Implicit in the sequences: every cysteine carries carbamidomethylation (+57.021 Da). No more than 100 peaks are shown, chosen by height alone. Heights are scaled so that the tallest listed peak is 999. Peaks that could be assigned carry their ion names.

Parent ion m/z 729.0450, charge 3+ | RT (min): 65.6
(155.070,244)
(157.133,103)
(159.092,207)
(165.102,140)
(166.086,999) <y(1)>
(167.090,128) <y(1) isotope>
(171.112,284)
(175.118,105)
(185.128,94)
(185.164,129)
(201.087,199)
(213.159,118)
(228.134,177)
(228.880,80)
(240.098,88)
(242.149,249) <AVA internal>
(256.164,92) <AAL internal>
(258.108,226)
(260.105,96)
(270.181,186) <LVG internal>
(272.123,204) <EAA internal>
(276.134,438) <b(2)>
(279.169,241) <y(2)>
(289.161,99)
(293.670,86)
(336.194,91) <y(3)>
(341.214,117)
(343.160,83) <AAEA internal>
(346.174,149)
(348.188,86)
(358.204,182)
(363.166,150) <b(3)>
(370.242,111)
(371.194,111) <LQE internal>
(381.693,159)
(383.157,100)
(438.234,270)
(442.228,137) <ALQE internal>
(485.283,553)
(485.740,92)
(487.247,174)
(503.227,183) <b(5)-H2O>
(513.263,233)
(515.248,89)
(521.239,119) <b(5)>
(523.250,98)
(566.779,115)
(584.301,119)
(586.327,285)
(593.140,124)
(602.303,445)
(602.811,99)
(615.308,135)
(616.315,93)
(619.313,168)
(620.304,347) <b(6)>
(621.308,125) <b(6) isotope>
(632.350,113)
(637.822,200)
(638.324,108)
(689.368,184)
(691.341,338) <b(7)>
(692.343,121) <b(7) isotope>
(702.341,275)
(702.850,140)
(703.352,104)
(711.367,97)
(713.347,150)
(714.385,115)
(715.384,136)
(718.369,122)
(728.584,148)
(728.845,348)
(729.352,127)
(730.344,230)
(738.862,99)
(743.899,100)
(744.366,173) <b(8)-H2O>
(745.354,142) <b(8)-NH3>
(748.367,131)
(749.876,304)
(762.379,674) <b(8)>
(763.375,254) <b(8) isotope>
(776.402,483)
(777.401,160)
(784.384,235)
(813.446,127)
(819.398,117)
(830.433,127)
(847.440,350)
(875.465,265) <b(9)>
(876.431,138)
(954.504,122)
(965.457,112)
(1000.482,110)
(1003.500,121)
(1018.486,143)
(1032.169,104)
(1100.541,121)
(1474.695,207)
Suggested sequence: FQSSAVAALQEAAEAYLVGLF - 0.99
Chemical formula: C101H153N23O31; Monoisotopic mass: 2184.1103 Da; Precursor mass error: +1.3 ppm; Cleavages seen: 10 of 20; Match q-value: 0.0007; Precursor neutral mass: 2184.113 Da; Termini: one end was not made by the enzyme; Stretches of unproven order: F1-Q2, S4-A5, Q10-V18

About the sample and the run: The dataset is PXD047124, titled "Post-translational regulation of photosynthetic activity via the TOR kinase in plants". The analysed material came from Nicotiana benthamiana. Conditions of this sample: material: leaf; treatment: AZD-8055 (TOR inhibitor); dose: 10 µM. Proteolysis: trypsin. The instrument was Q Exactive, and the fragmentation method was HCD.